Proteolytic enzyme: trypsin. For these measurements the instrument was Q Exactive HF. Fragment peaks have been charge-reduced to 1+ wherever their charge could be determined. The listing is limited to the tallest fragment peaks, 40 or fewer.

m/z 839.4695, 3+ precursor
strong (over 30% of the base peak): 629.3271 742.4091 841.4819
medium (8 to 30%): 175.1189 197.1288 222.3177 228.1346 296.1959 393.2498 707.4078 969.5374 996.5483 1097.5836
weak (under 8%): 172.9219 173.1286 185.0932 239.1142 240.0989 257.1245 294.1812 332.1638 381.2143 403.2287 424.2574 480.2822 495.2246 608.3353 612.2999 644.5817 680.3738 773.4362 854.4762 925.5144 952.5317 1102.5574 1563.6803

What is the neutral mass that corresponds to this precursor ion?
With 1.00728 as the proton mass, (m/z − 1.00728) × 3 = 2515.387 Da.

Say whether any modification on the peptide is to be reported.
No, there is none to report.

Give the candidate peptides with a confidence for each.
SPPVVGAVFAAPVVQQQVIPEVER
Chance of being right: 0.99

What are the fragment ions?
y1 at 175.1189, y3 at 403.2287, y5 at 629.3271, y6 at 742.4091, y7 at 841.4819, y8 at 969.5374, y9 at 1097.5836, b2 at 185.0932, b4 at 381.2143, b5 at 480.2822, b7 at 608.3353, b8 at 707.4078, b9 at 854.4762, b10 at 925.5144, b11 at 996.5483, y5-NH3 at 612.2999, int. PV at 197.1288, int. VQ at 228.1346, int. QQ at 257.1245, int. PPV at 294.1812, int. PVV at 296.1959, int. PPVV at 393.2498, int. PVVQ at 424.2574, int. PVVQQQ at 680.3738

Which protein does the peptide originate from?
non-specific serine/threonine protein kinase (SMACR_05373, A0A8S8ZJI9), residues 358 to 381.